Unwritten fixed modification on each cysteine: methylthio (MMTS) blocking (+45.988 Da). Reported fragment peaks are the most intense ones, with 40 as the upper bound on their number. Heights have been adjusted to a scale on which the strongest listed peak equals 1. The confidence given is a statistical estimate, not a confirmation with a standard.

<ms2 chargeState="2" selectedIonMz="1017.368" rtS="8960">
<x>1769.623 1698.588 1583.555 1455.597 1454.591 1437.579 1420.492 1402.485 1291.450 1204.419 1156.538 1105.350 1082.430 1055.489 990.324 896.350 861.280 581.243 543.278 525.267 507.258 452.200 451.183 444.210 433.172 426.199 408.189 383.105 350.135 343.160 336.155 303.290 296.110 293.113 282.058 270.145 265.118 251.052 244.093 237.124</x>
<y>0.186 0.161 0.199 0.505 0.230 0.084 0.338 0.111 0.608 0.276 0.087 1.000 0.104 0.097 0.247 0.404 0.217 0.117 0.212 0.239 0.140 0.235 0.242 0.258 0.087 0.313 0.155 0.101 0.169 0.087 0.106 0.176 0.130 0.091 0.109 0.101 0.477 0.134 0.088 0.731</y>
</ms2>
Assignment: TYADYESVN(deam)ECMEGVCK (prob. 99%)
Theoretical neutral mass: 2032.7233 Da; Bond coverage: 12 of 16; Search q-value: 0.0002; Source protein: Enhancer of rudimentary homolog (Erh, P84089); Protein positions: 18-34; Species: Mus musculus; Precursor neutral mass: 2032.721 Da
Assignments:
1105.350	y9
237.124	a2
1291.450	y11
265.118	b2
1420.492	y12
1204.419	y10
990.324	y8
451.183	b4
452.200	y4
861.280	y7
1583.555	y13
1769.623	y15
350.135	YAD internal
1698.588	y14
296.110	y2
581.243	y5
1402.485	y12-H2O
336.155	b3
293.113	YE internal
433.172	b4-H2O

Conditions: The sample was sourced from Mus musculus. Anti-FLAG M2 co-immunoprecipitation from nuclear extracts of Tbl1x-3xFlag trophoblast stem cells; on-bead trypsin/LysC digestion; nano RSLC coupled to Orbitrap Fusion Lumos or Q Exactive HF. The sample: strain: TSGFP trophoblast stem cell line; material: trophoblast stem cells; genotype: Tbl1x-3xFlag overexpression; treatment: PD0325901; dose: 3 µM; extract: anti-FLAG co-immunoprecipitation of nuclear extract, on-bead digest; method: Q Exactive HF. Proteolytic enzyme: trypsin. The experiment used HCD for fragmentation.